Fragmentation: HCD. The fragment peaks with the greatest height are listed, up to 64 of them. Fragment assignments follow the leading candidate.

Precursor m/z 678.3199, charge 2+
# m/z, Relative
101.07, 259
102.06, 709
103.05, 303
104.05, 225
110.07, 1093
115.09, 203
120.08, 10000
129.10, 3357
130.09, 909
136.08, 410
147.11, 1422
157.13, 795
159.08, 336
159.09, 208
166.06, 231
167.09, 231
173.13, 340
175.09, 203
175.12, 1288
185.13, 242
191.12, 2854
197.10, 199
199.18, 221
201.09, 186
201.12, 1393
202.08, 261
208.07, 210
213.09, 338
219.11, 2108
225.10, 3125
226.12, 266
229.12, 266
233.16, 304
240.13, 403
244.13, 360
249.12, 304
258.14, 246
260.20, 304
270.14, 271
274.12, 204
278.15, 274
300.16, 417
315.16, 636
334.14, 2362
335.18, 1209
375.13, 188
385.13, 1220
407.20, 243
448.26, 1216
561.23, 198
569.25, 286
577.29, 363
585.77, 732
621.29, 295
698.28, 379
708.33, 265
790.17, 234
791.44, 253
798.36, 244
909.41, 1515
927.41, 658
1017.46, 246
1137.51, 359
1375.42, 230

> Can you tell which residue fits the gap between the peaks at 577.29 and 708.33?
Gap: 131.04 | Match: methionine (M) | Residue mass: 131.04

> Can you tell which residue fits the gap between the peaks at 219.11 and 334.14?
For a gap of 115.03, the match is aspartate (D), with residue mass 115.03.

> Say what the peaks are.
147.11 [y1 +K]; 278.15 [y2 +M]; 335.18 [y3 +G]; 448.26 [y4 +I]; 577.29 [y5 +E]; 708.33 [y6 +M]; 909.41 [y8 +SN]; 1137.51 [y10 +DL]; 219.11 [b2 +FA]; 334.14 [b3 +D]; 129.10 [y1-18]; 130.09 [y1-17]; 191.12 [a2]; 173.13 [int. LS-28]; 201.12 [int. LS]; 202.08 [int. SN]; 229.12 [int. DL]; 300.16 [int. ADL]; 315.16 [int. LSN]; 375.13 [int. NME]; 102.06 [E immonium]; 104.05 [M immonium]; 120.08 [F immonium]

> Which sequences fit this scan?
FADLSNMEIGMK (confident)